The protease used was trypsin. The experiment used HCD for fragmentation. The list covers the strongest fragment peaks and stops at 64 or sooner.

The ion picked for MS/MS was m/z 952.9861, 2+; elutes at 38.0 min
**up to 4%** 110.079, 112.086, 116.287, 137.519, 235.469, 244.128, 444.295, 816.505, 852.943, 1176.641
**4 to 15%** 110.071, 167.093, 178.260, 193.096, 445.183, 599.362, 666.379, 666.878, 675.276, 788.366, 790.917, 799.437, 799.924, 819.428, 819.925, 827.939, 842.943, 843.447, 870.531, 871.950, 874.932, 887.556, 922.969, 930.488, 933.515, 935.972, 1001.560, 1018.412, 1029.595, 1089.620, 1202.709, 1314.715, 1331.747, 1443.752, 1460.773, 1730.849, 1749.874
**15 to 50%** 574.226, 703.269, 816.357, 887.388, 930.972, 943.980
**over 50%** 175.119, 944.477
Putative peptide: (+57.02)-YSHEEIAMATVTALRR [moderate, 80%] / YSH(+57.02)EEIAMATVTALRR [very weak, 10%]
Positional isomers that this scan does not fully resolve.
Fragment ions for the first candidate: 944.477 prec-NH3^2+ | 175.119 y1 | 943.980 prec-H2O^2+ | 703.269 b5 | 574.226 b4 | 887.388 b7 | 816.357 b6 | 1202.709 y11 | 445.183 b3 | 110.071 imm. H | 1730.849 b15 | 799.437 y14^2+ | 1089.620 y10 | 843.447 y15^2+ 13C | 1001.560 y9-NH3 | 666.878 y12^2+ 13C | 666.379 y12^2+ | 1314.715 y12-NH3 | 1331.747 y12 | 1443.752 y13-NH3 | 790.917 y14-NH3^2+ | 842.943 y15^2+ | 675.276 a5 | 193.096 a1 | 1460.773 y13 | 599.362 y5-NH3 | 112.086 imm. R-NH3 | 816.505 y7